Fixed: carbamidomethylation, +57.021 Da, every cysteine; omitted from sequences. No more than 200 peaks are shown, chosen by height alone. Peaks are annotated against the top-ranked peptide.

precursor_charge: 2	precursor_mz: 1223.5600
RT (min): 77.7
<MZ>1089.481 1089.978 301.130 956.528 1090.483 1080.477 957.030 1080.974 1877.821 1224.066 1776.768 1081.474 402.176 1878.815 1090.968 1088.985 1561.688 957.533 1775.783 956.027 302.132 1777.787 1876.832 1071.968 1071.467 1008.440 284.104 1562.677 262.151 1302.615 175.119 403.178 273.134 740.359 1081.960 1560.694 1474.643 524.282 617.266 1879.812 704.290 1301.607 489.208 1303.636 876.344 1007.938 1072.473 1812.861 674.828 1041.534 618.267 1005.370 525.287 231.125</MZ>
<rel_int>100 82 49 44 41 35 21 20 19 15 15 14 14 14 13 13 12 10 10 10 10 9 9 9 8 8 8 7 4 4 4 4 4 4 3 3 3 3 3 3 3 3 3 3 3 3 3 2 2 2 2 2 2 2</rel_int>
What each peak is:
175.119 y1
262.151 y2
524.282 y4
740.359 y6
1041.534 y9
1301.607 y11
1560.694 y14
1775.783 y16
1876.832 y17
1088.985 y19 2+
1080.477 y19-NH3 2+
1776.768 b16-NH3
402.176 int(YHT)
489.208 int(YHTS)
403.178 int(YHT) iso1
525.287 y4 iso1
1080.974 y19-NH3 2+ iso1
1081.474 y19-NH3 2+ iso2
1302.615 y11 iso1
1877.821 y17 iso1
1878.815 y17 iso2
1879.812 y17 iso3
Possible peptides:
1) LRYHTSQSGDEMTSLSEYVSR: 90%
Mods: none | Calculated monoisotopic mass: 2445.1231 Da | Protein: Heat shock protein HSP 90-beta (HSP90AB1, P08238) | Location: 455-475 | Species: Homo sapiens | Neutral mass: 2445.105 Da

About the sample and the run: The sample under study is from Homo sapiens. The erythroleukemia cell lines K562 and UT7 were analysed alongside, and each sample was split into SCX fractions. Conditions of this sample: strain: K562; material: cultured cells; fraction: SCX fraction 4; method: Q Exactive, label-free. Ion dissociation was performed by HCD.